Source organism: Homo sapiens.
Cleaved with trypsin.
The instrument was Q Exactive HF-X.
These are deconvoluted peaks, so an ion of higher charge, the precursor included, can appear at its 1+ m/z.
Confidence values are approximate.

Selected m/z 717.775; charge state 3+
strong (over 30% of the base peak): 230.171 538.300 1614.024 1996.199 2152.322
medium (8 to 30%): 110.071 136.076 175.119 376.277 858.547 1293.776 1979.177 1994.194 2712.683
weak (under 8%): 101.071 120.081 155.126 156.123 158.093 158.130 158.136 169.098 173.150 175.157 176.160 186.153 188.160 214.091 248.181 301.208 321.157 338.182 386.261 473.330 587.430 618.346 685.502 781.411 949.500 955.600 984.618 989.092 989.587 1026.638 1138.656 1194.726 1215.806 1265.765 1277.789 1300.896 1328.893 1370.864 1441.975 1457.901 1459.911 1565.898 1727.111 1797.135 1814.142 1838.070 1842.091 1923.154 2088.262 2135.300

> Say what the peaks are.
230.17 -> intact tag, 1614.02 -> b9+, 538.30 -> y4+, 175.12 -> y1+, 858.55 -> b4+, 1293.78 -> y9+, 136.08 -> Imm-Y, 587.43 -> b1+, 1215.81 -> b5+, 1300.90 -> a6+, 158.09 -> y1-NH3+, 321.16 -> y2-NH3+, 1328.89 -> b6+, 1814.14 -> b11+, 1727.11 -> b10+, 1441.98 -> b7+, 338.18 -> y2+

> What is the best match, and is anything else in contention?
[TMT6plex]-K[TMT6plex]VGDK[TMT6plex]ILGDLSYR (0.99)

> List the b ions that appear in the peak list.
b1, b4, b5, b6, b7, b9, b10 and b11.